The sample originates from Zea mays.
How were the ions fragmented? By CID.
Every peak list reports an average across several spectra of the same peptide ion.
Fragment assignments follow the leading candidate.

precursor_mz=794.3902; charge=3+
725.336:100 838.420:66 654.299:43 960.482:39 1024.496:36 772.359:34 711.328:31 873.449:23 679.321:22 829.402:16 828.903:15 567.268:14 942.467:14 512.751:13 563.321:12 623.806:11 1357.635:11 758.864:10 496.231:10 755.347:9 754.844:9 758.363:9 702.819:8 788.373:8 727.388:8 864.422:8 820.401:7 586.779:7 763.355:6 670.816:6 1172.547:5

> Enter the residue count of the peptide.
Residues: 21.

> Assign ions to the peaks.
[(496.231, "y4"), (512.751, "y9(2+)"), (563.321, "b5"), (567.268, "y5"), (586.779, "b10(2+)"), (654.299, "y6"), (679.321, "b12(2+)"), (702.819, "y13-NH3(2+)"), (711.328, "y13(2+)"), (725.336, "y7"), (754.844, "y14(2+)"), (755.347, "y14(2+) iso1"), (763.355, "b13-H2O(2+)"), (772.359, "b13(2+)"), (788.373, "p-H2O(3+)"), (820.401, "y8-H2O"), (828.903, "b14(2+)"), (829.402, "b14(2+) iso1"), (838.420, "y8"), (864.422, "b15(2+)"), (873.449, "b7"), (942.467, "b8-H2O"), (960.482, "b8"), (1024.496, "y9"), (1172.547, "b10"), (1357.635, "b12")]

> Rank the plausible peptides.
{"LVNHVYFSPDGQWLASASFDK": "99%"}

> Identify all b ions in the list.
b5, b7, b8, b10, b12, b13, b14 and b15.

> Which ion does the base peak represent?
It is y7 at m/z 725.336: the last 7 residues (ASASFDK), charge 1+.

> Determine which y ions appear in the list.
y4, y5, y6, y7, y8, y9, y13 and y14.

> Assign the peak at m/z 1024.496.
m/z 1024.496, ion y9, the last 9 residues (WLASASFDK), charge 1+.